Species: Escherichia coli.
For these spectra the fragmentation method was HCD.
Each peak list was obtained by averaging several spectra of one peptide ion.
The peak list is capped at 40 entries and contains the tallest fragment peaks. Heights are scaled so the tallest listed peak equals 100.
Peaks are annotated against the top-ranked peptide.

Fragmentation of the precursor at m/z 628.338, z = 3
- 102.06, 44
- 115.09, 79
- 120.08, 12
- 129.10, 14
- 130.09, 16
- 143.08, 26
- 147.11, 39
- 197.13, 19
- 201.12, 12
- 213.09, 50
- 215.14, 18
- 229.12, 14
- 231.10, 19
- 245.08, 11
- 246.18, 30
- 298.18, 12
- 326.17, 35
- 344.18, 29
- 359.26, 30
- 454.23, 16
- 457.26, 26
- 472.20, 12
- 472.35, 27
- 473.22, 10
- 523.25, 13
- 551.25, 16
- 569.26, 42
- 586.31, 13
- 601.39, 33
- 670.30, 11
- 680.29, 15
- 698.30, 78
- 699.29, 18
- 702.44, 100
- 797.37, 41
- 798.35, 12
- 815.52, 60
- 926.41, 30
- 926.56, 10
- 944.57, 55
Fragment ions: {"y1 +K": 147.11, "y2 +V": 246.18, "y3 +L": 359.26, "y4 +I": 472.35, "y5 +E": 601.39, "y6 +T": 702.44, "y7 +I": 815.52, "y8 +E": 944.57, "b1 +(carb)-V": 143.08, "y1-18": 129.10, "y1-17": 130.09, "y8-18": 926.56, "a1": 115.09, "internal IT-18": 197.13, "internal DI-28": 201.12, "internal PD": 213.09, "internal IT": 215.14, "internal DI": 229.12, "internal TE": 231.10, "internal DE": 245.08, "internal PDI": 326.17, "internal EIT": 344.18, "internal PDIGA": 454.23, "internal ITEI": 457.26, "internal EITE": 473.22, "internal PDIGAD": 569.26, "imm E": 102.06}
Suggested sequence: (carb)-VPDIGADEVEITEILVK
Chance of being right: 99%
Modifications: carbamylation on the N-terminus
Formula: C83H139N19O30
Explained intensity: 75%
Protein's organism: Escherichia coli
Order not shown by the fragments: P2-V9